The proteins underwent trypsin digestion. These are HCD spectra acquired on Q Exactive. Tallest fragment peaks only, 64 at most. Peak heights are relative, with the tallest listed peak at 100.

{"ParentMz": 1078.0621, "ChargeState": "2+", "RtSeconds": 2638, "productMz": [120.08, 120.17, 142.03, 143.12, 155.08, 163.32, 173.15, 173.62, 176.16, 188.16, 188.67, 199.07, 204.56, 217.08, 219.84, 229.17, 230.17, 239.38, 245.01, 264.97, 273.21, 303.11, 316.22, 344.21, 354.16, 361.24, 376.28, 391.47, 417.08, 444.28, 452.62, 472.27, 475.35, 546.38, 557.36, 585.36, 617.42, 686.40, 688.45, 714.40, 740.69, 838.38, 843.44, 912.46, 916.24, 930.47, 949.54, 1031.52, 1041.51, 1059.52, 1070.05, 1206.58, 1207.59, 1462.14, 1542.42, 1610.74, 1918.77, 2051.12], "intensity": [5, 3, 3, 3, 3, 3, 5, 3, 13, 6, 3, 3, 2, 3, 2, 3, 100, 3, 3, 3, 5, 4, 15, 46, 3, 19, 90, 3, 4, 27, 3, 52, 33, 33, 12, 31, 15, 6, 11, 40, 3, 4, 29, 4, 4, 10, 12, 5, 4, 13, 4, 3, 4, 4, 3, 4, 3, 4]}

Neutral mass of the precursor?
M = (m/z − 1.00728) × 2 = 2154.110 Da.

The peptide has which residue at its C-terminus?
That is lysine (K).

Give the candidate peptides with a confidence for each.
[TMT6plex]-NQLEESEFTC[Carbamidomethyl]AAAVK[TMT6plex] (confidence 99%)

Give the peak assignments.
y1 (376.28), y2 (475.35), y3 (546.38), y4 (617.42), y5 (688.45), y7 (949.54), b1 (344.21), b2 (472.27), b3 (585.36), b4 (714.40), b5 (843.44), b6 (930.47), b7 (1059.52), b8 (1206.58), b6-H2O (912.46), b7-H2O (1041.51), a1 (316.22), a2 (444.28), a3 (557.36), a4 (686.40), a7 (1031.52), int(ES-H2O) (199.07), int(ES) (217.08), int(C[Carbamidomethyl]AA) (303.11), F immonium (120.08), tag ion (230.17), b8 iso1 (1207.59)

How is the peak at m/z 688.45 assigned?
At m/z 688.45: y5, corresponding to the last 5 residues (AAAVK), charge 1+.

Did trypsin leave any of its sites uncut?
Zero missed sites.